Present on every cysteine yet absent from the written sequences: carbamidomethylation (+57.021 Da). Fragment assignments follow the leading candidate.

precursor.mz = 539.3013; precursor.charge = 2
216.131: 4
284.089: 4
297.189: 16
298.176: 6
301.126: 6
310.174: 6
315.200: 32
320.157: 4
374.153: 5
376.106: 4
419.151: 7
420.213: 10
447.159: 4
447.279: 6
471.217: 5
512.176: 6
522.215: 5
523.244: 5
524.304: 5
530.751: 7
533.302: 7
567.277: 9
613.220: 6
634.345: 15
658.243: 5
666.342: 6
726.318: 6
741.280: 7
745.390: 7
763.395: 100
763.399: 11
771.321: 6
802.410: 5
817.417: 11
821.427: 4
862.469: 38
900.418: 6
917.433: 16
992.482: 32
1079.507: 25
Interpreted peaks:
420.21,y4
567.28,y5 +F
666.34,y6 +V
763.40,y7 +P
862.47,y8 +V
216.13,b2 +SK
315.20,b3 +V
745.39,y7-H2O
297.19,b3-H2O
298.18,b3-NH3
Hits: {"SKVPVFESGK": "99%"}
Modifications: none
Chemical formula: C49H80N12O15
Error: +1.3 ppm
Explained intensity: 30%
From protein: Outer membrane cobalamin receptor protein (SAMN05444388_10111, A0A1M5FM86)
Position in protein: 174-183
Measured neutral mass: 1076.588 Da
Order not fixed by the main ion series: S1-K2, E7-K10

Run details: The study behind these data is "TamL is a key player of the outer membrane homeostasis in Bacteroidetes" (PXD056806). Organism of origin: Flavobacterium johnsoniae. Recorded for this sample: medium: CYE medium. Protein digestion was performed with trypsin. Measured on timsTOF Pro.